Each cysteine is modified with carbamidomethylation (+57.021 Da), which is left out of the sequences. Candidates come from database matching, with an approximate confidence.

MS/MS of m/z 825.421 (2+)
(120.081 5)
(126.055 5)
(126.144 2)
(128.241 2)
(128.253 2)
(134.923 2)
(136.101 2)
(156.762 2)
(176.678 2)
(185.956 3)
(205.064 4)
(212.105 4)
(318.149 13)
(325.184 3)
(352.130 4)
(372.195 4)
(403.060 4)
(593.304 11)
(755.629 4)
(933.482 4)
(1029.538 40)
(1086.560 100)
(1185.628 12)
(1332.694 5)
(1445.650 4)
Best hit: LGM[+15.9949]FVGPPELPTGYR, 0.90
Molecular formula: C76H116N18O21S
Calculated monoisotopic mass: 1648.8283 Da
Backbone bonds with an ion: 5 of 14
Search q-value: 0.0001
Neutral mass: 1648.827 Da
Fragment annotation:
mz,ion
1086.560,y10
1029.538,y9
318.149,b3
1185.628,y11
593.304,y5
1332.694,y12
120.081,F immonium
205.064,int GM[+15.9949]

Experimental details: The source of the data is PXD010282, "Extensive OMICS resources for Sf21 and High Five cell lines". The study's record names Spodoptera frugiperda and Trichoplusia ni. Conditions of this sample: strain: High Five; material: cells; extract: tryptic peptides, high pH reversed-phase prefractionated; method: MaxQuant Andromeda peak list, HCD FTMS. The protease here was trypsin. Fragments with a clear isotope pattern were recalculated as singly charged ions.